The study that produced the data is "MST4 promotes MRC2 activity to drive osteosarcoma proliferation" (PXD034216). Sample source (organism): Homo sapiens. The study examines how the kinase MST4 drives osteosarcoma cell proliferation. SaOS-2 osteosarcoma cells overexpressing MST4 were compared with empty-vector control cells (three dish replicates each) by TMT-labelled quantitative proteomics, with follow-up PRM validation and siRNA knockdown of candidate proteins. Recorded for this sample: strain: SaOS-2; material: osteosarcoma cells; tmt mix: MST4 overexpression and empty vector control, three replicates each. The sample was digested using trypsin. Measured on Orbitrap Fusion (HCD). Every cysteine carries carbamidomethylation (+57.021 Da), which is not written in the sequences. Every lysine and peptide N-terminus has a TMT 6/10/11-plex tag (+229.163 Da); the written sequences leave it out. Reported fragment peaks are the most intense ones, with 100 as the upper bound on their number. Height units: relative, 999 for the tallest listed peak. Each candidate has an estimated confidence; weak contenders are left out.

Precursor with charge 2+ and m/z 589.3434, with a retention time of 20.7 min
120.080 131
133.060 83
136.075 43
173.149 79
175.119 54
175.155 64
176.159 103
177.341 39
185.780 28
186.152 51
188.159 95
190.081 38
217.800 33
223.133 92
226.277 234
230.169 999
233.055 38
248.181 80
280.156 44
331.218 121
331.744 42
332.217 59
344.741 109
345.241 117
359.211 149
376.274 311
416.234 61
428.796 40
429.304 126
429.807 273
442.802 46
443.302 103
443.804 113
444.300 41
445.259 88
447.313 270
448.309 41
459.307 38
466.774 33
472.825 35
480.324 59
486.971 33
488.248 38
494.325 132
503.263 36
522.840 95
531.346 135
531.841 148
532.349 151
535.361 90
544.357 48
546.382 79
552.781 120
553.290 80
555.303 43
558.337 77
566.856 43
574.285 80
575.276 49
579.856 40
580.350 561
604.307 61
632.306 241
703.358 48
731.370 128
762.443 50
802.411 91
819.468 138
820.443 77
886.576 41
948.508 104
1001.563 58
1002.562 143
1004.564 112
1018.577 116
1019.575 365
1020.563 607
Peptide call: EGSEVAK, 99%
Calculated mass: 1176.6756 Da
Precursor mass error: -2.8 ppm
Matched intensity: 36%
Bond coverage: 6 of 6
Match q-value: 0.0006
Measured neutral mass: 1176.672 Da
Fragment annotation: 230.169 = cleaved tag | 331.218 = a1 | 359.211 = b1 | 376.274 = y1 | 416.234 = b2 | 447.313 = y2 | 503.263 = b3 | 546.382 = y3 | 580.350 = parent-18^2 | 604.307 = a4 | 632.306 = b4 | 731.370 = b5 | 762.443 = y5 | 802.411 = b6 | 819.468 = y6